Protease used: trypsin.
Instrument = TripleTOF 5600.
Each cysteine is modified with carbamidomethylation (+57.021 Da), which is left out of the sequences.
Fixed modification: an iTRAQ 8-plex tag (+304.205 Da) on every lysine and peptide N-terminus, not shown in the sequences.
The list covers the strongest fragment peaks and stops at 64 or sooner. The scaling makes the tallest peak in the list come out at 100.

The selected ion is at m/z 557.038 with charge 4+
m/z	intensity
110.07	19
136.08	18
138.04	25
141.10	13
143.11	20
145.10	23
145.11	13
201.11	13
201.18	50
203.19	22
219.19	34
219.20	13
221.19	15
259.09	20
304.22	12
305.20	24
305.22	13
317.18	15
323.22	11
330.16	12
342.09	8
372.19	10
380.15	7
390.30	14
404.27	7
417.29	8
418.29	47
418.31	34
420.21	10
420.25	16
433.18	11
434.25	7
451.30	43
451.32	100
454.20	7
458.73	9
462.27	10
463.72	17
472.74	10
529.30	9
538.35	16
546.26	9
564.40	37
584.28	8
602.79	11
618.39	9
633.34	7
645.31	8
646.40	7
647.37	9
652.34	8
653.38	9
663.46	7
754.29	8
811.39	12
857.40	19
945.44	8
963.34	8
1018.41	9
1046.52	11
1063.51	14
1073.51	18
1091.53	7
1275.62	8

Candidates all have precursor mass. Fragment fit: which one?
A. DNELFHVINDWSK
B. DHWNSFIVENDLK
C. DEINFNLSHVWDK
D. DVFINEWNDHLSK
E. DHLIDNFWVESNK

It is B, DHWNSFIVENDLK.

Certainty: 99%
Identified fragments: 110.07: H immonium; 372.19: b(3)^2; 420.21: b(4)-H2O^2; 420.25: b(1); 451.32: y(1); 463.72: b(5)-H2O^2; 472.74: b(5)^2; 529.30: a(2); 546.26: b(6)^2; 564.40: y(2); 602.79: b(7)^2; 652.34: b(8)^2; 857.40: b(4); 1073.51: b(6)-H2O; 1091.53: b(6)